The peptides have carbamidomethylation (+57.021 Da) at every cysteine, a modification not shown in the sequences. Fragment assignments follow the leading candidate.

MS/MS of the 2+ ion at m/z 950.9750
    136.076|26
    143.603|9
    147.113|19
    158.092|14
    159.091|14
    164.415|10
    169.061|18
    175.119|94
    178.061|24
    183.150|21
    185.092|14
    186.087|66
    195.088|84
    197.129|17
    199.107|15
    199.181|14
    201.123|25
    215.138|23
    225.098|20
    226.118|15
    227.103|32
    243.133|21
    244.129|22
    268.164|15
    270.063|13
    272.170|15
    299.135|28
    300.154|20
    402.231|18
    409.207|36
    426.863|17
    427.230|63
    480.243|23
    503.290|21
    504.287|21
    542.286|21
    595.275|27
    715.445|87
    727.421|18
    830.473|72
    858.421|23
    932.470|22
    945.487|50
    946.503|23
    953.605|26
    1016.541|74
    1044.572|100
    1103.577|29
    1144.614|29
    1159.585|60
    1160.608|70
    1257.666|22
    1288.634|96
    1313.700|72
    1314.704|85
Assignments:
y1 +R: 175.119
y4 +SQL: 503.290
y6 +LV: 715.445
y7 +D: 830.473
y8 +D: 945.487
y9 +V: 1044.572
y10 +D: 1159.585
y11 +E: 1288.634
b2 +GQ: 186.087
b2-NH3: 169.061
b6-NH3: 595.275
a2: 158.092
internal PSN: 299.135
internal PSNK: 427.230
Shortlist:
#1 GQPSNKEDVDDLVSQLR via the M+1 peak: strong
Modifications: none; Formula: C78H130N24O31; Calculated monoisotopic mass: 1898.9334 Da; Intensity explained: 42%; Backbone bonds with an ion: 9 of 16; Protein match: Nucleoprotein TPR (TPR, P12270); Protein positions: 926-942; Order not shown by the fragments: G1-Q2, P3-K6, L12-V13, S14-L16

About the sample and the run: Species sampled: Homo sapiens. The proteins underwent trypsin digestion. MS2 fragmentation method: HCD.